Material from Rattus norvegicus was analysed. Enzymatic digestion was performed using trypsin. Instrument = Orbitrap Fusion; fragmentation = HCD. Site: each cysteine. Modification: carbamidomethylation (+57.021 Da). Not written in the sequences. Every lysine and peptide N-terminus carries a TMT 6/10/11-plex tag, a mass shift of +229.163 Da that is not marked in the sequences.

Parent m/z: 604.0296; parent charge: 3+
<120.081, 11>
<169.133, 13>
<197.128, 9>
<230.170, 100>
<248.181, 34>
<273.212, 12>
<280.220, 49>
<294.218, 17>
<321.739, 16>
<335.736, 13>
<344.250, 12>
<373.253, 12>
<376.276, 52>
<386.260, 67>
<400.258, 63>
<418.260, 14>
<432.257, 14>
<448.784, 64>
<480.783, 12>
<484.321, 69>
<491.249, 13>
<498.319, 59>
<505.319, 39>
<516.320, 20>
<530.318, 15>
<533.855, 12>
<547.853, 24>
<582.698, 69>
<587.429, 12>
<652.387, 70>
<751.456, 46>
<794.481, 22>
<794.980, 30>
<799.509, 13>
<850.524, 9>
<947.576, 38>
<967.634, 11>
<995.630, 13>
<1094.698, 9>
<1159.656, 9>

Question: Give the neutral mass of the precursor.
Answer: 1809.067 Da, i.e. (m/z − 1.00728) × 3.

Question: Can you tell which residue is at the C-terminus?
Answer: K, that is, lysine.

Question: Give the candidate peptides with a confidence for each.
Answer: KM[+15.9949]EPVVFEK
Match confidence: 99%

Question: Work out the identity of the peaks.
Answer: 376.276 -> y1; 505.319 -> y2; 652.387 -> y3; 751.456 -> y4; 850.524 -> y5; 947.576 -> y6; 587.429 -> b1; 294.218 -> b1 2+; 432.257 -> b3 2+; 480.783 -> b4 2+; 530.318 -> b5 2+; 1159.656 -> y8-CH4SO; 799.509 -> b3-CH4SO; 995.630 -> b5-CH4SO; 1094.698 -> b6-CH4SO; 582.698 -> parent-CH4SO 3+; 120.081 -> imm. F; 230.170 -> cleaved tag

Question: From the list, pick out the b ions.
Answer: b1, b3, b4 and b5.